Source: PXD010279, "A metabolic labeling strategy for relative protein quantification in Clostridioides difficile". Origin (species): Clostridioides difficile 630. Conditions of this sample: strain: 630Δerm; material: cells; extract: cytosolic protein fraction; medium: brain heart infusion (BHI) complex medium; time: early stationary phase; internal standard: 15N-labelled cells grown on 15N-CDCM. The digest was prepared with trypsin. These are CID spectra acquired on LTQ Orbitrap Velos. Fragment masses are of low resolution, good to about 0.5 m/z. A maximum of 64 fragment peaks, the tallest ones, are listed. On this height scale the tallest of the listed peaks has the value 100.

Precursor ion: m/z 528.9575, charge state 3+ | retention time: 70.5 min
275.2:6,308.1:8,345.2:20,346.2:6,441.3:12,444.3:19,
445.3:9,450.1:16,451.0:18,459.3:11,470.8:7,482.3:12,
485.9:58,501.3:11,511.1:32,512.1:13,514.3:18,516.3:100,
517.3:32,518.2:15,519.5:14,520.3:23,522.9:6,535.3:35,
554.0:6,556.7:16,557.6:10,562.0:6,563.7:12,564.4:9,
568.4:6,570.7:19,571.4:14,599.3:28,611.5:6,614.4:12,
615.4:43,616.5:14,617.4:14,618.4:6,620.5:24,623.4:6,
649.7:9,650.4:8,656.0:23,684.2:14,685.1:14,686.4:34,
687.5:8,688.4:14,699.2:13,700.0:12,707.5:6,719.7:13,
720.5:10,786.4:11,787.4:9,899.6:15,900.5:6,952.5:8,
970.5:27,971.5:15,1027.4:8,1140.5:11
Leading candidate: SQGDLIDGLAVGALGAK (98%)
Calculated monoisotopic mass: 1583.8519 Da | Matched intensity: 49% | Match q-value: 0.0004 | Source protein: Cell surface protein cwp84 (cwp84, Q183M1) | Residues the ladder does not order: S1-L5, D7-G8, A13-L14, G15-K17
Annotated peaks: 275.2 y3 | 459.3 y5 | 516.3 y6 | 615.4 y7 | 686.4 y8 | 501.3 b5 | 614.4 b6 | 786.4 b8 | 899.6 b9 | 970.5 b10 | 485.9 b10²⁺ | 535.3 b11²⁺ | 563.7 b12²⁺ | 656.0 b14²⁺ | 952.5 b10-H2O | 441.3 y5-H2O or b9-H2O²⁺ | 599.3 y13²⁺ or b13²⁺ | 517.3 y6 iso1 | 616.5 y7 iso1 | 687.5 y8 iso1 | 900.5 b9 iso1